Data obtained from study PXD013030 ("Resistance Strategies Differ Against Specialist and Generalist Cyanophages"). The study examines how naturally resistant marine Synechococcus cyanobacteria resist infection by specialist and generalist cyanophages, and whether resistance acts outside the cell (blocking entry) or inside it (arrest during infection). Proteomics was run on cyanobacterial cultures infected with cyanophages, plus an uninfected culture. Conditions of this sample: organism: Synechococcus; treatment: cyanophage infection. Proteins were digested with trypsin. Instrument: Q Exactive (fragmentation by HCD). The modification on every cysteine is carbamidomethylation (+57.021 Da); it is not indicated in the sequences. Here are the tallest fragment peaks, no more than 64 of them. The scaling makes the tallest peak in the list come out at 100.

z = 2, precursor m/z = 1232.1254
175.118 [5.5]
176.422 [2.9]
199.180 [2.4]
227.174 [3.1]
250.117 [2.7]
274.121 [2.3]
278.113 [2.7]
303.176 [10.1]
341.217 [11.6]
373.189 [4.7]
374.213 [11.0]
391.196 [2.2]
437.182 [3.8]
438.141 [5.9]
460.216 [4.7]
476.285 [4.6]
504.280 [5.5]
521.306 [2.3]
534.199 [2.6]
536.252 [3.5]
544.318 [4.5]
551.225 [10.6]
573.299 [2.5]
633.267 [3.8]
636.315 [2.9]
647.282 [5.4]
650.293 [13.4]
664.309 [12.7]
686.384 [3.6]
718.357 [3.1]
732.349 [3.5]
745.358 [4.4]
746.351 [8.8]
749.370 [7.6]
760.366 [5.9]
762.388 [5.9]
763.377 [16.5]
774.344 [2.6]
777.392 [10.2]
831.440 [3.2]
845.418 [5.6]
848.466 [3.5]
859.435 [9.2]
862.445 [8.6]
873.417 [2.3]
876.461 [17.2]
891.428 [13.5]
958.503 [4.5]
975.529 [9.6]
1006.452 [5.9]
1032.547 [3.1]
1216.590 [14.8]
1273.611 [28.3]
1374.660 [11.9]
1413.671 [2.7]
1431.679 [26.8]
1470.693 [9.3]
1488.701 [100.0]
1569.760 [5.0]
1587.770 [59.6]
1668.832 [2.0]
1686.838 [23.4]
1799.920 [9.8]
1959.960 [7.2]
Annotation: y1 +R at 175.118 | y3 +GA at 303.176 | y4 +A at 374.213 | y6 +GI at 544.318 | y7 +W[+31.9898] at 762.388 | y8 +E at 891.428 | y9 +D at 1006.452 | y11 +PL at 1216.590 | y12 +G at 1273.611 | y13 +T at 1374.660 | y14 +G at 1431.679 | y15 +G at 1488.701 | y16 +V at 1587.770 | y17 +V at 1686.838 | y18 +L at 1799.920 | y19 +C at 1959.960 | b2 +LI at 227.174 | b3 +N at 341.217 | b4 +Y at 504.280 | b5 +C at 664.309 | b6 +L at 777.392 | b7 +V at 876.461 | b8 +V at 975.529 | b9 +G at 1032.547 | y7-NH3 at 745.358 | y8-H2O at 873.417 | y14-H2O at 1413.671 | y15-H2O at 1470.693 | y16-H2O at 1569.760 | y17-H2O at 1668.832 | b5-NH3 at 647.282 | b6-NH3 at 760.366 | b7-NH3 at 859.435 | b8-NH3 at 958.503 | a2 at 199.180 | a4 at 476.285 | a5 at 636.315 | a7 at 848.466 | internal-NY-CO at 250.117 | internal-CL at 274.121 | internal-NY at 278.113 | internal-CLV at 373.189 | internal-INY at 391.196 | internal-YCL at 437.182 | internal-NYC at 438.141 | internal-W[+31.9898]GIA at 460.216 | internal-YCLV at 536.252 | internal-INYC at 551.225
Potential peptides:
1) LINYCLVVGGTGPLDEW[+31.9898]GIAGAR, 90%
Mods: dioxidation on W17
Formula: C109H171N29O34S
Theoretical neutral mass: 2462.2264 Da
Error: +4.0 ppm
Intensity explained: 85%
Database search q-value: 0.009